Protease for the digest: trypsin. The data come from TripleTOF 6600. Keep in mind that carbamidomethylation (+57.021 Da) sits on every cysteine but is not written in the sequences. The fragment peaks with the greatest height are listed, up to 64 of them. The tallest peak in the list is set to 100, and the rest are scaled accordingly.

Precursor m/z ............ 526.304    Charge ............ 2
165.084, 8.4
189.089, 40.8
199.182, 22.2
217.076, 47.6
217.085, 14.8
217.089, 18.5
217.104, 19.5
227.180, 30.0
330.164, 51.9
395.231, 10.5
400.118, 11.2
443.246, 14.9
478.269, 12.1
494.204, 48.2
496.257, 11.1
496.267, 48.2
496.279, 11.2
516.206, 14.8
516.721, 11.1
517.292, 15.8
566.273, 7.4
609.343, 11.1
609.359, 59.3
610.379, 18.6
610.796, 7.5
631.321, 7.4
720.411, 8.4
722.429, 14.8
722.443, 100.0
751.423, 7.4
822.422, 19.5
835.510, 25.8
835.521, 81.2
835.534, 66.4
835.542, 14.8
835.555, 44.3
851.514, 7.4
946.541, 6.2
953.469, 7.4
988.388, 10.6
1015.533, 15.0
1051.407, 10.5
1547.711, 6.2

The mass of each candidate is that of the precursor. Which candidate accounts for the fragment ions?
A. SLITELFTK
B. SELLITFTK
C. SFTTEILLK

It's B: SELLITFTK. b and y ion matches: 2 for A, 8 for B and 0 for C.

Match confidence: 99%
Ions assigned: 189.09 (a_2); 217.09 (b_2); 330.16 (b_3); 395.23 (y_3); 443.25 (b_4); 478.27 (y_4-H2O); 496.28 (y_4); 517.29 (parent-H2O(2+)); 609.36 (y_5); 722.44 (y_6); 835.53 (y_7); 946.54 (y_8-H2O)